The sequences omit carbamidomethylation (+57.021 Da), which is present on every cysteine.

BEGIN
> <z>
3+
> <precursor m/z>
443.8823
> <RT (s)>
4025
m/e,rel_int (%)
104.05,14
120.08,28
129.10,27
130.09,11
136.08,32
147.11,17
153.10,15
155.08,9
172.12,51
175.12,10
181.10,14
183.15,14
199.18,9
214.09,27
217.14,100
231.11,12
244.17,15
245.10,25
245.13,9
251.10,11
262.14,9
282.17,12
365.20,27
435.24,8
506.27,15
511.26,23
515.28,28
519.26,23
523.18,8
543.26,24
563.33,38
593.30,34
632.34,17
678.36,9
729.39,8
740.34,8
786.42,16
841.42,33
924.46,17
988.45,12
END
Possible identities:
#1 MIPM[Oxidation]YDYRPK	99%
Elemental formula: C60H92N14O16S2; Theoretical neutral mass: 1328.6257 Da; Precursor error: -0.5 ppm; Backbone bonds with an ion: 7 of 9; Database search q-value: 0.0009; Order not fixed by the main ion series: M1-I2, Y7-R8
Fragment assignments: 147.11 (y1 +K), 244.17 (y2 +P), 563.33 (y4 +YR), 282.17 (y4²⁺), 678.36 (y5 +D), 841.42 (y6 +Y), 988.45 (y7 +M[Oxidation]), 543.26 (y8²⁺ +P), 245.13 (b2 +MI), 129.10 (y1-H2O), 130.09 (y1-NH3), 924.46 (y7-CH4SO), 511.26 (y8-CH4SO²⁺), 217.14 (a2), 523.18 (int. PM[Oxidation]YD), 104.05 (imm M), 136.08 (imm Y)

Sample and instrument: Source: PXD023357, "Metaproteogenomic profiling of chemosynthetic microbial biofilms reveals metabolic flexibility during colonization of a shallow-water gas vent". Conditions of this sample: organism: microbial mat metagenome (Epsilon- and Gammaproteobacteria); material: filamentous microbial biofilm; setting: shallow-water marine gas vent, about 3 m depth; extract: total protein, Laemmli buffer and urea, in-gel trypsin digest; method: label-free nanoLC-MS/MS, C18, Q Exactive HF, data-dependent acquisition. For digestion, trypsin was used.